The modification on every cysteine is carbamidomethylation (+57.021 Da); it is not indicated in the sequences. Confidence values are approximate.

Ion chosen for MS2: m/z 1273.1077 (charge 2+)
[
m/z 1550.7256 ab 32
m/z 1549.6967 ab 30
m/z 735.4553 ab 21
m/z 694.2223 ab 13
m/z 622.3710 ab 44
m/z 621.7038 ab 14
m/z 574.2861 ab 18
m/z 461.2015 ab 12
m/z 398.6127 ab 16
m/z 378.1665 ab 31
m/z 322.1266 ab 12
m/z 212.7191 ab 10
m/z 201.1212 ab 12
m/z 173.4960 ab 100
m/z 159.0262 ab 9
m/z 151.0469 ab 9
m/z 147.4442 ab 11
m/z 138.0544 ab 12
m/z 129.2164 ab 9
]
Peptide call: YVDLTVSFAPDADGDEDLPGPPVR (low)
Measured neutral mass: 2544.201 Da
Peak assignments: b3 = 378.17 | b5-H2O = 574.29 | y6 = 622.37 | y7 = 735.46 | y15 = 1549.70

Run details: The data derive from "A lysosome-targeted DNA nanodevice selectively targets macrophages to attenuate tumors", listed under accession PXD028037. The sample was prepared from Mus musculus. Proteolytic enzyme: trypsin. Which instrument and fragmentation? Orbitrap Fusion Lumos and HCD.